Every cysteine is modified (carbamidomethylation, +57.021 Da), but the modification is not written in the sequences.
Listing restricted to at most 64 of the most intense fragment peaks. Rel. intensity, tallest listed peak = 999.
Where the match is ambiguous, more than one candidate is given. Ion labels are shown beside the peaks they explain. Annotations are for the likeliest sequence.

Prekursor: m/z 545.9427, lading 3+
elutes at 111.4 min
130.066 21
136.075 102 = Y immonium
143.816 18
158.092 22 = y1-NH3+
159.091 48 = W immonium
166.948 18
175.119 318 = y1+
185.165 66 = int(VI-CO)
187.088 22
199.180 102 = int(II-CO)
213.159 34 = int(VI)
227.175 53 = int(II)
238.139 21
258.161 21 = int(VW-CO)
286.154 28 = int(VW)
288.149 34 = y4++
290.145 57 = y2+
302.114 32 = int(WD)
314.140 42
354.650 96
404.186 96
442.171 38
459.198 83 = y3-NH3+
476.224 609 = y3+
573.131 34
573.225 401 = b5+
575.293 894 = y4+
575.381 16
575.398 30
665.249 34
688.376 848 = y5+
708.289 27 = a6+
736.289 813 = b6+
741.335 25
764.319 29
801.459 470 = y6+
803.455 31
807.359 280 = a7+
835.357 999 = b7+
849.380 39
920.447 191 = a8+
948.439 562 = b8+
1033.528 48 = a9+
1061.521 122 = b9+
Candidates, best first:
1) ADRDDYVIIVWDR (prob. 99%)
Chemical formula: C73H110N20O23 | Monoisotopic mass: 1634.8053 Da | Mass error: +0.6 ppm | Cleavages seen: 8 of 12 | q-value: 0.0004 | Source protein: Meprin A subunit beta (Mep1b, Q61847) | Neutral mass: 1634.806 Da

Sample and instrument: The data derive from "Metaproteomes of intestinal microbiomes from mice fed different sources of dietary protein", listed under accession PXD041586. Conditions of this sample: strain: C57BL/6J; material: feces; treatment: 20% casein protein diet. Enzyme: trypsin. Note that the data were acquired on Q Exactive HF with HCD fragmentation.